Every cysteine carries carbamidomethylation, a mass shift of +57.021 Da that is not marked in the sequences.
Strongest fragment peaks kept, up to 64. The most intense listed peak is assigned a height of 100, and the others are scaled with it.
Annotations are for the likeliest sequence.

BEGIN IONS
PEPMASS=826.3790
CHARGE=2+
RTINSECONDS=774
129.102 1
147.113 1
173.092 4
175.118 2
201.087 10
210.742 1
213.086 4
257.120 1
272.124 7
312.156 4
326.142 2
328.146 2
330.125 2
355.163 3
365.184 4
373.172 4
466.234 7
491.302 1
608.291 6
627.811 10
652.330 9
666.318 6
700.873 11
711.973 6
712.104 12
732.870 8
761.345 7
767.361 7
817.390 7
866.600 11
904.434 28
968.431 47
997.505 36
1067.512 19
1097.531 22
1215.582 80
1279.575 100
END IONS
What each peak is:
147.113  y1
365.184  y3
466.234  y4
652.330  y6
767.361  y7
968.431  y9
1067.512  y10
1279.575  y12
201.087  b2
272.124  b3
373.172  b4
129.102  y1-H2O
904.434  y9-CH4SO
1215.582  y12-CH4SO
355.163  b4-H2O
666.318  b7-H2O
173.092  a2
213.086  internal PD
312.156  internal PDV
First choice: AEATPDVSNDSVTM(ox)AK
Confidence: 99%
Elemental formula: C66H110N18O29S | Calculated monoisotopic mass: 1650.7407 Da | Matched intensity: 70% | Cleavages seen: 10 of 15 | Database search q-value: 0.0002 | Protein match: PCI domain-containing protein (CHLRE_05g234300v5, A0A2K3DRR8) | Location: 187-202 | Protein's organism: Chlamydomonas reinhardtii

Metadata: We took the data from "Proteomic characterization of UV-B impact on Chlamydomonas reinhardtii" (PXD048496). Material from Chlamydomonas reinhardtii was analysed. The sample: material: cells, membrane-enriched pellet; treatment: UV-B; time: 16 h; medium: High Salt Medium. Digestion enzyme: trypsin. Run on Q Exactive HF.